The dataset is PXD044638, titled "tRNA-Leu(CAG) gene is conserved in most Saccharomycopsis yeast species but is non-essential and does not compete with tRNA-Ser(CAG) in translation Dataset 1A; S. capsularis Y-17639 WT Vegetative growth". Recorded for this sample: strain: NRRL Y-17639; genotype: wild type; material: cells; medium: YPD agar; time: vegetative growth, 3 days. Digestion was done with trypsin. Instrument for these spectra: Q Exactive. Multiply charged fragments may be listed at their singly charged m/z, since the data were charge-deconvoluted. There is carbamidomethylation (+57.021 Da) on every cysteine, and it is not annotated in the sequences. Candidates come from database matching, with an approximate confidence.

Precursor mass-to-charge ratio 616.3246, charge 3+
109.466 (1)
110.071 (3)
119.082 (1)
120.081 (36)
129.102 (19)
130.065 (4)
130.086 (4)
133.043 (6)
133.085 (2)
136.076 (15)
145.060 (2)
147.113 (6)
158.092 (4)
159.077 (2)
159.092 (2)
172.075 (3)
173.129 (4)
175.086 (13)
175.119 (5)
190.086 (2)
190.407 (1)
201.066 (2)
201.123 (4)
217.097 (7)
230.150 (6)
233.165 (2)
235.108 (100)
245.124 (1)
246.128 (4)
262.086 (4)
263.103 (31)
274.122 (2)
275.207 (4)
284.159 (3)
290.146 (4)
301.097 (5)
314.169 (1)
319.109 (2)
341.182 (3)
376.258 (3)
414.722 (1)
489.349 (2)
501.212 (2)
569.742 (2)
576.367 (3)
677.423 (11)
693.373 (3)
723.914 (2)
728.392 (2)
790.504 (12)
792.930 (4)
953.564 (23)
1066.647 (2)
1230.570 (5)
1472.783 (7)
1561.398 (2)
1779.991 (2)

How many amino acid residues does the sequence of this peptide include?
16 residues.

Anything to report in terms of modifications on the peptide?
None.

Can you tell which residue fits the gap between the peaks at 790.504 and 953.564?
For a gap of 163.060, the match is tyrosine (Y), with residue mass 163.063.

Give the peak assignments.
147.11 y_1 | 275.21 y_2 | 376.26 y_3 | 576.37 y_5 | 677.42 y_6 | 790.50 y_7 | 953.56 y_8 | 1066.65 y_9 | 792.93 y_14²⁺ | 263.10 b_2 | 129.10 y_1-H2O | 130.09 y_1-NH3 | 235.11 a_2 | 145.06 internal SG | 159.08 internal GT | 173.13 internal LS-CO | 201.12 internal LS | 230.15 internal TK | 246.13 internal CL-CO | 262.09 internal TC | 274.12 internal CL | 301.10 internal GTC-H2O | 319.11 internal GTC | 120.08 immonium F | 133.04 immonium C(cam) | 136.08 immonium Y

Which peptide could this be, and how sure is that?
{"DFLSGTCLYLTSLTKK": "confident, 99%"}

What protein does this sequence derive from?
Mannose-1-phosphate guanyltransferase (DASC09_063360, A0AAV5QVR3, Saccharomycopsis crataegensis), residues 225 to 240.

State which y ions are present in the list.
y1, y2, y3, y5, y6, y7, y8, y9 and y14.

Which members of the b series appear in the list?
b2.